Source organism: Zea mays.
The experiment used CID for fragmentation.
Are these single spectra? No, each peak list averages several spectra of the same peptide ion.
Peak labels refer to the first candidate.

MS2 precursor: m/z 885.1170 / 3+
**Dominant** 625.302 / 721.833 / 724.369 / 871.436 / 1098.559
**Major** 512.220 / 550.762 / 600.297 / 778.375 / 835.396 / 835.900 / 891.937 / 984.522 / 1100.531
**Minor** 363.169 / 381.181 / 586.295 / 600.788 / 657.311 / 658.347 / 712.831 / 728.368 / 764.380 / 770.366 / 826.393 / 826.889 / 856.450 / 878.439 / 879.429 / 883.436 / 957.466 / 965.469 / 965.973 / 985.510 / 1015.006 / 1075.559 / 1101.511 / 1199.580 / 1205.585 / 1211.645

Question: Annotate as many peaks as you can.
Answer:
mz,ion
381.181,y4
512.220,y5 +M
625.302,y6 +L
724.369,y7 +V
871.436,y8 +F
984.522,y9 +L
1098.559,y10 +N
1211.645,y11 +I
658.347,b6
550.762,b10²⁺
1199.580,b11 +V
600.297,b11²⁺
657.311,b12²⁺ +N
721.833,b13²⁺ +E
778.375,b14²⁺ +I
835.396,b15²⁺ +N
891.937,b16²⁺ +L
965.469,b17²⁺ +F
1015.006,b18²⁺ +V
1205.585,b21²⁺ +LMH
363.169,y4-H2O
712.831,b13-H2O²⁺
826.393,b15-H2O²⁺
826.889,b15-NH3²⁺
883.436,b16-NH3²⁺
879.429,precursor-NH3³⁺
600.788,b11²⁺ 13C
835.900,b15²⁺ 13C
965.973,b17²⁺ 13C
985.510,y9 13C

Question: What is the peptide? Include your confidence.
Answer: MISKPTPETDVNEINLFVLMHPAG, probability 0.99

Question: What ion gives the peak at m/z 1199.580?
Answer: The ion at m/z 1199.580 is b11, corresponding to the first 11 residues (MISKPTPETDV), charge 1+.

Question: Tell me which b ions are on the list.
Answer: b6, b10, b11, b12, b13, b14, b15, b16, b17, b18 and b21.

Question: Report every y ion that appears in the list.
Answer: y4, y5, y6, y7, y8, y9, y10 and y11.